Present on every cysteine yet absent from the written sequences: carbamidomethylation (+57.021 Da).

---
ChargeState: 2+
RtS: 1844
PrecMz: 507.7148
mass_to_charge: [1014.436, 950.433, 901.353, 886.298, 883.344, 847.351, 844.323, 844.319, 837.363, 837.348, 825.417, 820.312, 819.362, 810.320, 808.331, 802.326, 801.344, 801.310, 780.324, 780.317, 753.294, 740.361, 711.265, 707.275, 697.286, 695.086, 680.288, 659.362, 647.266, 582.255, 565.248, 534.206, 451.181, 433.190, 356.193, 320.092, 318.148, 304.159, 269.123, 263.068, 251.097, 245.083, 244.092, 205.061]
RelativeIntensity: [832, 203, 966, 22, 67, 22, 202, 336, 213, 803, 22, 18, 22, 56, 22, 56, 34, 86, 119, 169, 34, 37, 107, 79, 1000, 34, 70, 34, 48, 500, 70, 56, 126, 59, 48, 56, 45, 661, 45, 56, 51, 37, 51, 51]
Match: LGM(ox)DYDER
Certainty: 0.99
Competing matches: none
Modified residues: oxidation on M3
Calculated mass: 1013.4124 Da
Precursor error: +2.6 ppm
Intensity explained: 54%
Bonds covered: 5 of 7
Protein: Prohibitin (phb2.S, Q6DEB3)
Species: Xenopus laevis
Measured neutral mass: 1013.415 Da
Order taken from the database: Y5-D6, E7-R8
Fragment matches: {"y5": 697.29, "y7": 901.35, "y2": 304.16, "y4": 582.26, "y6": 844.32, "y6-CH4SO": 780.32, "y7++": 451.18, "b6": 711.27, "y7-H2O": 883.34, "GM(ox)D internal": 320.09, "b6-CH4SO": 647.27, "b3": 318.15}

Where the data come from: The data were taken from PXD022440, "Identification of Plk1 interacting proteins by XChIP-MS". Sampled organism(s): Xenopus laevis. Conditions of this sample: material: chromatin immunoprecipitate from sperm nuclei replicated in egg extract; extract: formaldehyde cross-linked chromatin immunoprecipitation, in-gel tryptic digest. Proteolysis was carried out with trypsin. The data come from TripleTOF 4600.